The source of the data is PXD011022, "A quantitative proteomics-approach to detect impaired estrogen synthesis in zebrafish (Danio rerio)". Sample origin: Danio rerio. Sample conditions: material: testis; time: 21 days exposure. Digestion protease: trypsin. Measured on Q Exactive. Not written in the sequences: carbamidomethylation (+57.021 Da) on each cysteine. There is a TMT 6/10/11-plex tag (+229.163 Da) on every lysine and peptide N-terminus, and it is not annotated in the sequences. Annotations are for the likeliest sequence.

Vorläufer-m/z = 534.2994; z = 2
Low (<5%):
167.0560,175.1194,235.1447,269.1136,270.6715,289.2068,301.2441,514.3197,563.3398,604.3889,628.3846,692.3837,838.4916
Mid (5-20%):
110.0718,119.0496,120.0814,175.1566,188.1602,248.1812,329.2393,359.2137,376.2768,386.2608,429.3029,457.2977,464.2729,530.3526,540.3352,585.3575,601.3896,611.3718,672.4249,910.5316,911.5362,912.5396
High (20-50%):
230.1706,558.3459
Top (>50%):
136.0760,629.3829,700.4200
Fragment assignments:
| m/z | ion |
|---|---|
| 136.08 | Y immonium |
| 230.17 | tag ion |
| 269.11 | y_2 |
| 301.24 | a_1 |
| 329.24 | b_1 |
| 386.26 | b_2 |
| 429.30 | a_3 |
| 457.30 | b_3 |
| 530.35 | a_4 |
| 540.34 | b_4-H2O |
| 558.35 | b_4 |
| 601.39 | a_5 |
| 611.37 | b_5-H2O |
| 629.38 | b_5 |
| 672.42 | a_6 |
| 700.42 | b_6 |
First choice: VGATAAVYS (prob. 99%)
Mods: only the fixed ones
Elemental formula: C45[13C]4H79N10[15N]O15
Calculated mass: 1066.5862 Da
Measured neutral mass: 1066.584 Da
Residues the ladder does not order: Y8-S9